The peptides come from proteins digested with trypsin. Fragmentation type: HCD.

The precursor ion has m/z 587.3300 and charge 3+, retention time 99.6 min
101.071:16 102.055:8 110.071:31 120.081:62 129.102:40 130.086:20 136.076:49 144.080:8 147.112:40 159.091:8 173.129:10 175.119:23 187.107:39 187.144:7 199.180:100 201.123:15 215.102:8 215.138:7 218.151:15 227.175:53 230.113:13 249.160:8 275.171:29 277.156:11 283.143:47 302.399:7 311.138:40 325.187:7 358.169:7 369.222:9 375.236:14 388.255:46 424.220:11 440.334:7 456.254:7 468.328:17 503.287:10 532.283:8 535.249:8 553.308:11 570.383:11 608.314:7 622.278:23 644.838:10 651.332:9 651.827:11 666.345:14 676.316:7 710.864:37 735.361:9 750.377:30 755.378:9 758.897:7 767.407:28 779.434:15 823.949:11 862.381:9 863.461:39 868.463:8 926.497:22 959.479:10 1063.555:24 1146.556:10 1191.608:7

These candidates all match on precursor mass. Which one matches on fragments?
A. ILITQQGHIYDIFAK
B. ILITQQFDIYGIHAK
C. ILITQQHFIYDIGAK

C, that is, ILITQQHFIYDIGAK.

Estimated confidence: 0.99
Matched peaks:
Imm-Q 101.071
Imm-H 110.071
Imm-F 120.081
y1-H2O 129.102
y1-NH3 130.086
Imm-Y 136.076
y1 147.112
int. IT-CO 187.144
a2 199.180
y2-NH3 201.123
int. IT 215.138
y2 218.151
b2 227.175
int. TQ 230.113
int. IY-CO 249.160
y3 275.171
int. IY 277.156
int. TQQ 358.169
y4 388.255
int. FIY 424.220
y5 503.287
y9++ 532.283
y11-H2O++ 651.332
y11-NH3++ 651.827
y6 666.345
y12++ 710.864
y13-NH3++ 758.897
y13++ 767.407
y7 779.434
y14++ 823.949
y8 926.497
y9 1063.555
y10 1191.608